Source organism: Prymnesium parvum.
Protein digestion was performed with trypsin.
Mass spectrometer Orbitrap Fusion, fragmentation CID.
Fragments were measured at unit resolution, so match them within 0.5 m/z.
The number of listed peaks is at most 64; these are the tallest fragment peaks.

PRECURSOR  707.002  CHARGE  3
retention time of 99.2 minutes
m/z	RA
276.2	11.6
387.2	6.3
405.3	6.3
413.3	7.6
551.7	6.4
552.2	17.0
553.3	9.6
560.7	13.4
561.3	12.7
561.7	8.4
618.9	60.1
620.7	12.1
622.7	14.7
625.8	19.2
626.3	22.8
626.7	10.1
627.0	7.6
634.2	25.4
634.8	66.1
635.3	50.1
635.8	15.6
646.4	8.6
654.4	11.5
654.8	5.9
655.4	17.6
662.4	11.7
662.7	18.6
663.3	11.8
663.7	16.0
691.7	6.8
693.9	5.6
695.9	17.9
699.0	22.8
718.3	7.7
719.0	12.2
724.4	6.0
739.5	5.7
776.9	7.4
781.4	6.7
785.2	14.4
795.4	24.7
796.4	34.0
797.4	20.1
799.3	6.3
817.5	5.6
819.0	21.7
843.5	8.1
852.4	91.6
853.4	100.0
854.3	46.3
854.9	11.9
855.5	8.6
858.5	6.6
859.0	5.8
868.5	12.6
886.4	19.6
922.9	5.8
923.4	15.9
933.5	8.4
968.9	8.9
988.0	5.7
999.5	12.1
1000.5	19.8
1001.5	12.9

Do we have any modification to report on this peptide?
No, nothing to report.

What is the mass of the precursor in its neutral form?
The calculation (m/z − 1.00728) × 3 returns 2117.984 Da.

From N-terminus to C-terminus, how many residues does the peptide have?
Length: 19 residues.

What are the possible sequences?
FQHPTLAGPGNFGGWFEEK (prob. 99%)

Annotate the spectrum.
276.2 → y2 or b2
387.2 → y3-H2O
405.3 → y3
413.3 → b3
552.2 → y4
560.7 → b11++
634.2 → y11++ or b12++
662.7 → y12++ or b13++
724.4 → b6
795.4 → y6 or b7
796.4 → y15-H2O++
852.4 → y7 or b8
999.5 → y8

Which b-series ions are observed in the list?
b3, b6 and b11.

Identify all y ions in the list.
y3, y4 and y8.

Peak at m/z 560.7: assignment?
What appears at m/z 560.7 is b11++, namely the first 11 residues (FQHPTLAGPGN), charge 2+.

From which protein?
Nitrate reductase (AB1Y20_022761, A0AB34JHZ0), residues 452 to 470.